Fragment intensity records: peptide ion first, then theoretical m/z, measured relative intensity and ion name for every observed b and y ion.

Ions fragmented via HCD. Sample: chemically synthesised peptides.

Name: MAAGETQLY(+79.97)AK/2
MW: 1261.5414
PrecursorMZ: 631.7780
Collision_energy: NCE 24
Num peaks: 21
147.11 11 y1
203.08 58 b2
218.15 12 y2
274.12 30 b3
331.14 4 b4
460.19 13 b5
461.18 26 y3
495.22 8 y8 2+
530.74 67 y9 2+
561.23 4 b6
566.26 33 y10 2+
574.26 21 y4
689.29 4 b7
802.38 3 b8
803.37 56 y6
932.41 12 y7
989.43 67 y8
1045.41 10 b9
1060.47 100 y9
1116.44 3 b10
1131.51 23 y10

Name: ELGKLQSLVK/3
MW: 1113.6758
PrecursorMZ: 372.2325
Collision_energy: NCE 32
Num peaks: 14
147.11 100 y1
180.14 1 y3 2+
223.65 1 y4 2+
243.13 1 b2
246.18 73 y2
344.22 2 y6 2+
359.27 19 y3
408.27 13 y7 2+
436.78 51 y8 2+
446.30 63 y4
493.32 2 y9 2+
574.36 28 y5
687.44 67 y6
872.56 2 y8

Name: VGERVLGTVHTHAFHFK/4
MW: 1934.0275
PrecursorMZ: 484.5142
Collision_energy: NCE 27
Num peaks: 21
147.11 10 y1
157.10 2 b2
294.18 4 y2
393.71 1 y6 2+
444.23 2 y7 2+
512.76 3 y8 2+
541.31 2 b5
562.29 4 y9 2+
578.31 1 y4
593.65 13 y15 3+
612.66 100 y16 3+
612.82 2 y10 2+
641.33 15 y11 2+
649.35 3 y5
679.37 2 b13 2+
697.87 1 y12 2+
752.90 2 b14 2+
786.40 2 y6
812.46 2 b8
821.43 1 b15 2+
887.45 2 y7

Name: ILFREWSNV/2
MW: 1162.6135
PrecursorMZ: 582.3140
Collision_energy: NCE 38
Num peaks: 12
118.09 16 y1
227.18 28 b2
232.13 13 y2
319.16 4 y3
530.34 19 b4
659.39 24 b5
790.38 12 y6
845.47 16 b6
932.50 24 b7
937.45 100 y7
1046.54 33 b8
1050.54 44 y8

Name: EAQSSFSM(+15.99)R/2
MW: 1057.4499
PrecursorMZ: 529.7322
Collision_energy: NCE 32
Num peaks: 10
175.12 36 y1
201.09 5 b2
278.63 6 y4 2+
322.15 10 y2
329.15 8 b3
409.19 48 y3
556.25 44 y4
643.29 66 y5
730.32 100 y6
858.38 27 y7

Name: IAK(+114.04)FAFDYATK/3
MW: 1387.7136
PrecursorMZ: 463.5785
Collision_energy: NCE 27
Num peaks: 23
147.11 12 y1
185.13 23 b2
214.14 4 b3 2+
241.63 5 y4 2+
248.16 28 y2
287.67 2 b4 2+
299.15 2 y5 2+
319.20 32 y3
323.19 5 b5 2+
372.68 18 y6 2+
408.20 1 y7 2+
427.27 16 b3
481.73 1 y8 2+
482.26 61 y4
597.29 100 y5
602.80 28 y9 2+
638.32 25 y10 2+
645.37 29 b5
744.36 77 y6
792.44 3 b6
815.39 37 y7
907.47 4 b7
962.46 33 y8

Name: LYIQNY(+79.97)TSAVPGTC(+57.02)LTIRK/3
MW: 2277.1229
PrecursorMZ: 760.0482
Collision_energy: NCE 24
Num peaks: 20
147.11 2 y1
277.15 40 b2
390.24 10 b3
518.30 3 b4
523.29 100 y9 2+
572.83 6 y10 2+
608.35 2 y11 2+
632.34 2 b5
651.86 6 y12 2+
702.39 10 y13 2+
823.90 12 y14 2+
875.37 2 b6
880.92 46 y15 2+
944.95 24 y16 2+
948.53 5 y8
1001.49 59 y17 2+
1045.58 61 y9
1083.03 2 y18 2+
1134.49 15 b9
1233.56 16 b10

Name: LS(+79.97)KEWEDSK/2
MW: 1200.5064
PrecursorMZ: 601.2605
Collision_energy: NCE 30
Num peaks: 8
147.11 17 y1
234.14 100 y2
349.17 13 y3
461.22 7 y7 2+
478.21 13 y4
664.29 35 y5
793.34 52 y6
921.43 6 y7

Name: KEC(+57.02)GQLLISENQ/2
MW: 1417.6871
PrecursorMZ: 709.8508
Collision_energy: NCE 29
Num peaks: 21
147.08 79 y1
258.14 2 b2
261.12 81 y2
358.67 4 b6 2+
390.16 8 y3
415.22 11 b7 2+
418.18 7 b3
471.76 6 b8 2+
477.19 29 y4
515.27 6 b9 2+
579.79 3 b10 2+
590.28 17 y5
603.26 11 b5
703.36 9 y6
716.34 41 b6
829.42 70 b7
942.51 100 b8
1001.53 2 y9
1029.54 14 b9
1158.58 18 b10
1272.63 14 b11

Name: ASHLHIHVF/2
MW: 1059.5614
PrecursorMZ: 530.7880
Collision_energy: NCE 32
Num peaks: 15
166.09 34 y1
265.15 32 y2
296.14 48 b3
398.71 100 b7 2+
402.21 31 y3
409.22 24 b4
448.25 21 b8 2+
451.75 25 y7 2+
495.27 15 y8 2+
515.30 8 y4
546.28 41 b5
652.36 23 y5
659.36 54 b6
765.44 20 y6
796.42 40 b7